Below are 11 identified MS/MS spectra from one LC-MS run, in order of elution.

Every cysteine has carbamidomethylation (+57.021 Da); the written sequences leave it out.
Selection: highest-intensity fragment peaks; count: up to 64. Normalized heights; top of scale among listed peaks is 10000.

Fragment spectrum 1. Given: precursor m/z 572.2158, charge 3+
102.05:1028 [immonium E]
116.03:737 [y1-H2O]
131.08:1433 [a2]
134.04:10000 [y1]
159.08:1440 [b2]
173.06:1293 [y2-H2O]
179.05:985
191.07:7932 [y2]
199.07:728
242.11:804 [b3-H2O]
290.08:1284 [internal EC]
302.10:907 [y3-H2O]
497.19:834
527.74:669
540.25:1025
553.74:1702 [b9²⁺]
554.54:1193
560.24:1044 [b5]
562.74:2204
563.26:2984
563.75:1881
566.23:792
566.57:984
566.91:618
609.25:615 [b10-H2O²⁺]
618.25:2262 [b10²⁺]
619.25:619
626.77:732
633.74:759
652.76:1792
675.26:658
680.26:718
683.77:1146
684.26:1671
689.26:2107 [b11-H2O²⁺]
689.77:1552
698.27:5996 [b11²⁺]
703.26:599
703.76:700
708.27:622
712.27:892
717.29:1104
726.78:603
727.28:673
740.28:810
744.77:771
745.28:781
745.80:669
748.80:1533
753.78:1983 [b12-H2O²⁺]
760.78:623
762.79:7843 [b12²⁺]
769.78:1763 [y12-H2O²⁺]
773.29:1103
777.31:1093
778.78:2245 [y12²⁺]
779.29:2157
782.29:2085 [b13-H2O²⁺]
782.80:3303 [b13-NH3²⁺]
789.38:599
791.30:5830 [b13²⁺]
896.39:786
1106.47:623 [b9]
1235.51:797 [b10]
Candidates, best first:
- GTTYHCKEEECEGD (99%)
Modified residues: only the fixed ones | Theoretical neutral mass: 1713.6247 Da

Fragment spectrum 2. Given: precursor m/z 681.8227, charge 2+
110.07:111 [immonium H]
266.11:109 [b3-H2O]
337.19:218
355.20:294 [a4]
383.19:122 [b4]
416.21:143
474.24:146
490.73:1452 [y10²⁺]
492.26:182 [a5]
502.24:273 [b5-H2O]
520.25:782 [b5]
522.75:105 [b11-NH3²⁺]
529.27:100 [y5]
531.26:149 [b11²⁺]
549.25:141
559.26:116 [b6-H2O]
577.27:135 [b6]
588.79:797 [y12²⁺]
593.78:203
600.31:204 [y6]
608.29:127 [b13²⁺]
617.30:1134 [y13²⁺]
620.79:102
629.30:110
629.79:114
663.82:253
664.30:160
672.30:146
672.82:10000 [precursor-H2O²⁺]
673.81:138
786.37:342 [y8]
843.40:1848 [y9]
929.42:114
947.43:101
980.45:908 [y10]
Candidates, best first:
- EGPVHGGEAARGPE (99%)
Modified residues: none | Theoretical neutral mass: 1361.6324 Da

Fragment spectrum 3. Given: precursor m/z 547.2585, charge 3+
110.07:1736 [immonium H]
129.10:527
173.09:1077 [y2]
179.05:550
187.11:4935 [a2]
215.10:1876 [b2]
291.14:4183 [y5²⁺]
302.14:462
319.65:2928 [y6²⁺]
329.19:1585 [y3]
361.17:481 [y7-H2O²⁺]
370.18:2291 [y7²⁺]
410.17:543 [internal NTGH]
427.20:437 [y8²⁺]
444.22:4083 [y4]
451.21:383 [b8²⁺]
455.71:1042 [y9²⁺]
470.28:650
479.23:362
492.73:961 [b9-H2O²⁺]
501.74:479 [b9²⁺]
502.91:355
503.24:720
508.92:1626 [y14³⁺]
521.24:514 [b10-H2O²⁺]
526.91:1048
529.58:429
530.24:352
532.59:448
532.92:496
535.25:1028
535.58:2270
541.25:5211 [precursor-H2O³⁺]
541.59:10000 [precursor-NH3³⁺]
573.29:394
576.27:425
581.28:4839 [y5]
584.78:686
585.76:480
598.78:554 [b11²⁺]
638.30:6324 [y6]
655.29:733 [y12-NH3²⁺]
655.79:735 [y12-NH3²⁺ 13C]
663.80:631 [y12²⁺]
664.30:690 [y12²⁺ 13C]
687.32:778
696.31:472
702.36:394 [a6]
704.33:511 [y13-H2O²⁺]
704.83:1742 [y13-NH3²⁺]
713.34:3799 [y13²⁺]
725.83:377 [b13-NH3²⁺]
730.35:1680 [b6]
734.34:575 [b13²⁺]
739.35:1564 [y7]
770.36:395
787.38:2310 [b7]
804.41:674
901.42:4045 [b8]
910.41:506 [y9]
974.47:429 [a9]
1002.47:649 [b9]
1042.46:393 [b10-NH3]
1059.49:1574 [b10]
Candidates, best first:
- DVVRMEGNTGHDRPG (99%)
Modified residues: none | Theoretical neutral mass: 1638.7533 Da

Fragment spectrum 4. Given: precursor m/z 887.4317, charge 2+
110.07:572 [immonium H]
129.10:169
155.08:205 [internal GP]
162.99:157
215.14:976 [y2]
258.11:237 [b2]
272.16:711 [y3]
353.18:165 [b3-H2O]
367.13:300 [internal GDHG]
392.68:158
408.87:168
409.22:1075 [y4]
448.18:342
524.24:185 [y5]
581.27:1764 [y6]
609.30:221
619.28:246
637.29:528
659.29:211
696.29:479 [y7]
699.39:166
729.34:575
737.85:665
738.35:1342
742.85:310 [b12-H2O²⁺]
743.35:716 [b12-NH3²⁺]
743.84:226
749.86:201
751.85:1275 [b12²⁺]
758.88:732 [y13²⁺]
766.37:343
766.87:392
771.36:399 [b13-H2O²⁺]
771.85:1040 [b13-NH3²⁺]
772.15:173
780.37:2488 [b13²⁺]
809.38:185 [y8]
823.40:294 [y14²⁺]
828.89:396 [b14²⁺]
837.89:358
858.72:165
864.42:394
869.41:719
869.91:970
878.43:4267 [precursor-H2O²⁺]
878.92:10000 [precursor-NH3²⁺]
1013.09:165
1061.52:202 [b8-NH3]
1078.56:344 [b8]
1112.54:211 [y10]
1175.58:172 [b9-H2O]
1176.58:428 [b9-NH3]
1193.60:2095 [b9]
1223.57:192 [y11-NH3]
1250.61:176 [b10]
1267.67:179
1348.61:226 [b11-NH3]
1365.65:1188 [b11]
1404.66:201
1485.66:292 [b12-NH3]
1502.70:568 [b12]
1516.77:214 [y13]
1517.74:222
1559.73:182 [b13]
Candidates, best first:
- QELYQRFLDGDHGPV (99%)
Modified residues: none | Theoretical neutral mass: 1772.8482 Da

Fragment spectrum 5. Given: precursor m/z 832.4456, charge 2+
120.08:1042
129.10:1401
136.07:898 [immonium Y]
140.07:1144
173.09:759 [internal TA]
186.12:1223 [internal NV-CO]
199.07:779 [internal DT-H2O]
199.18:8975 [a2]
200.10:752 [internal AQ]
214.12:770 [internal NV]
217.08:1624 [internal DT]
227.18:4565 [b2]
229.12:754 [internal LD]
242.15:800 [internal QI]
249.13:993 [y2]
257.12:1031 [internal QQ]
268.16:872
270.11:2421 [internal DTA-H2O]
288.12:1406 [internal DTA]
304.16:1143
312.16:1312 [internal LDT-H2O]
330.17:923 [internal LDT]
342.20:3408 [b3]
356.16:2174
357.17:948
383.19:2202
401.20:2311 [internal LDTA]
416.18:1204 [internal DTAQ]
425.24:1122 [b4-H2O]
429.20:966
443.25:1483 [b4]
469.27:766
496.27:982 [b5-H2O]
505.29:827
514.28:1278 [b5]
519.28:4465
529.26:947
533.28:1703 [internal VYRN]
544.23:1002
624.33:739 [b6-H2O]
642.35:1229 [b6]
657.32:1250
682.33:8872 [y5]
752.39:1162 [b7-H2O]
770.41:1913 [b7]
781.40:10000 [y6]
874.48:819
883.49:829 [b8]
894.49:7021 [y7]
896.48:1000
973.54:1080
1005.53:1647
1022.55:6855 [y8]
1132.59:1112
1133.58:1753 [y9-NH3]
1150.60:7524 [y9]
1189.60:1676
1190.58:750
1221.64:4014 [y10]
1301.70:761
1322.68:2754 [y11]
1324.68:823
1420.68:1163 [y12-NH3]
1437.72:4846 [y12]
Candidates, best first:
- LLDTAQQIVYRNVM (99%)
Modified residues: none | Theoretical neutral mass: 1662.8763 Da

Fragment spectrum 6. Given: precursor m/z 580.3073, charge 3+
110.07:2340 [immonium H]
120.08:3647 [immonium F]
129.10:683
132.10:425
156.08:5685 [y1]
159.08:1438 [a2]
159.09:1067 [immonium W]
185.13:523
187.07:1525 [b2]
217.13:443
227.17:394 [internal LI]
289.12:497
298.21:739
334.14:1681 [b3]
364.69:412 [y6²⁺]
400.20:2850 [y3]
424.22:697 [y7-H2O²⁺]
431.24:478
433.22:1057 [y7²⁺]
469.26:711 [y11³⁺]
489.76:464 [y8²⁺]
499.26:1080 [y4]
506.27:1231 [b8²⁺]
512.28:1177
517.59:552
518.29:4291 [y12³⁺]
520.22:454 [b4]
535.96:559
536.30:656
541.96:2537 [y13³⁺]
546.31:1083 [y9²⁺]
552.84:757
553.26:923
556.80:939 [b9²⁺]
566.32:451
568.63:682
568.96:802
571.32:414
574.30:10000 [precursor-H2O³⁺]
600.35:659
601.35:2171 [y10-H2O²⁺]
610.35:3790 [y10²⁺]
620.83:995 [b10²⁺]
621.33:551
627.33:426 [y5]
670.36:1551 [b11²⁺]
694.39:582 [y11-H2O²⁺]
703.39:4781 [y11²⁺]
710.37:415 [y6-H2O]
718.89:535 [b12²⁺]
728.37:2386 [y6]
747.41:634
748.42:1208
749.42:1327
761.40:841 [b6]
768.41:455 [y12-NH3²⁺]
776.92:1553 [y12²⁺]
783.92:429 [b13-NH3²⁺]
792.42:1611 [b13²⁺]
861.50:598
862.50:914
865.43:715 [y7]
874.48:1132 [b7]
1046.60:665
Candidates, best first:
- DAFWKLIHTQVPFH (99%)
Modified residues: none | Theoretical neutral mass: 1737.8991 Da

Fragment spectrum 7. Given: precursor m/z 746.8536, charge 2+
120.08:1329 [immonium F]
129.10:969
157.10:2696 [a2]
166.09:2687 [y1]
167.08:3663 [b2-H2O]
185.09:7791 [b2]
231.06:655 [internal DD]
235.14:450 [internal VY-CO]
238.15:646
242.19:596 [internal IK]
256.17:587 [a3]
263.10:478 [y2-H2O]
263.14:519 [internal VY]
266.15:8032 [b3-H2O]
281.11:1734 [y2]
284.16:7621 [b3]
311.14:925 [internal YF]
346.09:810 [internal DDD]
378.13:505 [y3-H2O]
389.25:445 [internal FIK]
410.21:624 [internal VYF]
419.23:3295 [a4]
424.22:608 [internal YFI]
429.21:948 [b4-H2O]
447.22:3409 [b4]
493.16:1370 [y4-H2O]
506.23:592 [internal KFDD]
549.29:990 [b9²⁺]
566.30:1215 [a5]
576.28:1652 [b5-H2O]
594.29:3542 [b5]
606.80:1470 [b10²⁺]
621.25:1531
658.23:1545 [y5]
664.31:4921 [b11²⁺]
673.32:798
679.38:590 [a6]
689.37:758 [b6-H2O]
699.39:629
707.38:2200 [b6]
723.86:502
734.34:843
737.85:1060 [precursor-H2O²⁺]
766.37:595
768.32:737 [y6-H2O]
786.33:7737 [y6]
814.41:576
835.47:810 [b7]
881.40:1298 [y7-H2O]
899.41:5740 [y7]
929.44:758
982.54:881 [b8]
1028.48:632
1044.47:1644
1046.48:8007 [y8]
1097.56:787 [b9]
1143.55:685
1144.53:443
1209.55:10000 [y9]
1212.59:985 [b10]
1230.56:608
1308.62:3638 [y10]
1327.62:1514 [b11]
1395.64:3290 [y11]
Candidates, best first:
- PSVYFIKFDDDF (99%)
Modified residues: none | Theoretical neutral mass: 1491.6922 Da

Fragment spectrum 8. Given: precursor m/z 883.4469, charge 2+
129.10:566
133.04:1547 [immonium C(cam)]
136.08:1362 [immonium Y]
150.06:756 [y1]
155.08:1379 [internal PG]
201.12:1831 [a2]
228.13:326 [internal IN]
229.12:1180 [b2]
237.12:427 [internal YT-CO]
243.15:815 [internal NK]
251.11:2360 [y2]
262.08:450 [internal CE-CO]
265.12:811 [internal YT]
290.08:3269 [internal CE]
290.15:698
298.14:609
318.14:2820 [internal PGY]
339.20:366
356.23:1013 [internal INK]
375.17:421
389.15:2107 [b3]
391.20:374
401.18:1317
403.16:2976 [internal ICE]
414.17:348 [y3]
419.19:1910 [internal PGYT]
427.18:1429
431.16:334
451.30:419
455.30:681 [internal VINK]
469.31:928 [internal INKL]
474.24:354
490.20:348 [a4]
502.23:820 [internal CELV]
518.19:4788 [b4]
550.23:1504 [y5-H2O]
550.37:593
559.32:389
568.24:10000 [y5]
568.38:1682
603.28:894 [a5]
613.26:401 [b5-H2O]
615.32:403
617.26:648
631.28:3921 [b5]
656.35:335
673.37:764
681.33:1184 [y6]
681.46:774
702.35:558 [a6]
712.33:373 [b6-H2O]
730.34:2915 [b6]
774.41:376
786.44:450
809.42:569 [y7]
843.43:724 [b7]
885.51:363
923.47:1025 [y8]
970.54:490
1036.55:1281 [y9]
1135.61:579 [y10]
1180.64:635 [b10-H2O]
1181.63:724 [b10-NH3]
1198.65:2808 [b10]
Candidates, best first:
- DICELVINKLPGYTM (99%)
Modified residues: only the fixed ones | Theoretical neutral mass: 1764.8790 Da

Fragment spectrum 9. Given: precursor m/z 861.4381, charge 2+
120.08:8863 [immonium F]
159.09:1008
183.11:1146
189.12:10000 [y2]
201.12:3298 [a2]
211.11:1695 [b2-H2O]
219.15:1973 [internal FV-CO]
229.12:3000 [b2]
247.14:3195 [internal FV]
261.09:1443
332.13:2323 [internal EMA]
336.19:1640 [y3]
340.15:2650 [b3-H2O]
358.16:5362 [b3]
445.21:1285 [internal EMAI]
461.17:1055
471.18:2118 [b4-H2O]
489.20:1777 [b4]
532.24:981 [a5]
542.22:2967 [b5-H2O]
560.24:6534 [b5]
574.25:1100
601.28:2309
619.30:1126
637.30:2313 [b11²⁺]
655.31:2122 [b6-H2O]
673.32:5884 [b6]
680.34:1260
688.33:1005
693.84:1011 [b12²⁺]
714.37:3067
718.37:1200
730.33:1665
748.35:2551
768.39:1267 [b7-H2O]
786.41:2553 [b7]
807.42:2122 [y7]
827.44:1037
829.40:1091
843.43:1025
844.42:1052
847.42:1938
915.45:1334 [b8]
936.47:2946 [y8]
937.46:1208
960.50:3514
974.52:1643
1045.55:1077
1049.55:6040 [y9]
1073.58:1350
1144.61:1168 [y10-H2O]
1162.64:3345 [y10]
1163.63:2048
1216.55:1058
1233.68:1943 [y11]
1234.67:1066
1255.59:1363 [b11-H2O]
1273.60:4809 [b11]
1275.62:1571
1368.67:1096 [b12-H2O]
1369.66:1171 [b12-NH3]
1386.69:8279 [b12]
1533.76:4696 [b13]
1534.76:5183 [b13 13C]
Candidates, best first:
- EVEMAIIEDKDLFVA (99%)
Modified residues: none | Theoretical neutral mass: 1720.8593 Da

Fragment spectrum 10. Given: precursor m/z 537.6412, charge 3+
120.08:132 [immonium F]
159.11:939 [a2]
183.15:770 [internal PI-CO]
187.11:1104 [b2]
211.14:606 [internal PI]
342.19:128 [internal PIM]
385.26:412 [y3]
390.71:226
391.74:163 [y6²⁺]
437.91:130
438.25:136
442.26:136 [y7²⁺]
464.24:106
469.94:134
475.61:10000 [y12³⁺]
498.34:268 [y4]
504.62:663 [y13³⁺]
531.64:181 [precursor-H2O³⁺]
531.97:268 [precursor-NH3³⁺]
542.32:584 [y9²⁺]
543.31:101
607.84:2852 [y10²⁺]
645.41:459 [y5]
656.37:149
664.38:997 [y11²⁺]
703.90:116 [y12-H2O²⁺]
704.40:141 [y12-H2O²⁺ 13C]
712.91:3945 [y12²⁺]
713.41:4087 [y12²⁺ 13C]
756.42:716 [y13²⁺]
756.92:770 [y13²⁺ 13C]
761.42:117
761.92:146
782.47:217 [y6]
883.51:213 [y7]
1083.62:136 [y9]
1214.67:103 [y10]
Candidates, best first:
- VSPIMTVTHFLPRI (99%)
Modified residues: none | Theoretical neutral mass: 1609.9014 Da

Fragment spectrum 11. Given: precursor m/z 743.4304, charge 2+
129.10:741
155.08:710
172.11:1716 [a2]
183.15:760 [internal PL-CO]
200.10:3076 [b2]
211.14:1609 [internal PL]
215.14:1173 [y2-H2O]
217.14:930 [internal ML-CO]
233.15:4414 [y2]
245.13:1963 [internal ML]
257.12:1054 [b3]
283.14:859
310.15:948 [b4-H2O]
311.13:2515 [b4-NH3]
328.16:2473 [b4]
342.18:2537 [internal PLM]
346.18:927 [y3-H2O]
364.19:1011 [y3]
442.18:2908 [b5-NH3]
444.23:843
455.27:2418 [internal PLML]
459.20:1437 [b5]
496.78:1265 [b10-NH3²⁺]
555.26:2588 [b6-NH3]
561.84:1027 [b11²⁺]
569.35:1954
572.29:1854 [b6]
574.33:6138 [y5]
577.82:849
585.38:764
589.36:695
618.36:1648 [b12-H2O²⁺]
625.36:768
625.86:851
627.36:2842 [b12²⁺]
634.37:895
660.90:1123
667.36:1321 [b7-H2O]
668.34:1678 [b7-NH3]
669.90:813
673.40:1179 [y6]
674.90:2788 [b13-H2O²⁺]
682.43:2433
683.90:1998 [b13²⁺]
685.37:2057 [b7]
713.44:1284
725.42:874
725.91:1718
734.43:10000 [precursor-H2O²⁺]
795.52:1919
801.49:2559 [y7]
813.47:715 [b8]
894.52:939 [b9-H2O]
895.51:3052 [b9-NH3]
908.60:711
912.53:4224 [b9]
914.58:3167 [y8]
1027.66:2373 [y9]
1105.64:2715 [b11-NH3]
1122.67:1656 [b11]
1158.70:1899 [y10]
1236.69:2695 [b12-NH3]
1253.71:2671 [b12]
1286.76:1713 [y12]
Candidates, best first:
- QAGAMLLKVPLMLT (99%)
Modified residues: none | Theoretical neutral mass: 1484.8459 Da

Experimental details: Experimental condition: run type: standard. Acquired with HCD fragmentation. The sample consists of synthetic peptides.